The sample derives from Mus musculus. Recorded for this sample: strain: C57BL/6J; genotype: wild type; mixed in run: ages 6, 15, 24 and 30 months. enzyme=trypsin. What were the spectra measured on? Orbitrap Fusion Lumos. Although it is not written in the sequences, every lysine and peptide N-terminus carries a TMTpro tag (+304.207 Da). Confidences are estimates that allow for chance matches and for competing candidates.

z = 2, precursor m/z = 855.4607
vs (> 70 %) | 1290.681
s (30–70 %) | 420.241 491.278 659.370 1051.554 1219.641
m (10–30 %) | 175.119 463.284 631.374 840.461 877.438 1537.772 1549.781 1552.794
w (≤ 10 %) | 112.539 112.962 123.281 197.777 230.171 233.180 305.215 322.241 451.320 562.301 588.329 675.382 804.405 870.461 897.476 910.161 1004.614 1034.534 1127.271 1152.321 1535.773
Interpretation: DAPAPGGPGPVLSDR [near certain, 99%]
Modified residues: only the fixed ones
Molecular formula: C68[13C]7H121N19[15N]2O24
Error: -0.0 ppm
Cleavages seen: 7 of 14
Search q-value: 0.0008
Source protein: DENN domain-containing protein 4B (Dennd4b, Q3U1Y4)
Protein positions: 1222-1236
Organism: Mus musculus
Measured neutral mass: 1708.907 Da
Stretches of unproven order: P5-G6, P8-D14
Ions assigned:
- 175.119: y(1)
- 305.215: tag ion
- 420.241: b(1)
- 463.284: a(2)
- 491.278: b(2)
- 588.329: b(3)
- 631.374: a(4)
- 659.370: b(4)
- 840.461: y(8)
- 870.461: b(7)
- 897.476: y(9)
- 1034.534: y(11)-NH3
- 1051.554: y(11)
- 1219.641: y(13)
- 1290.681: y(14)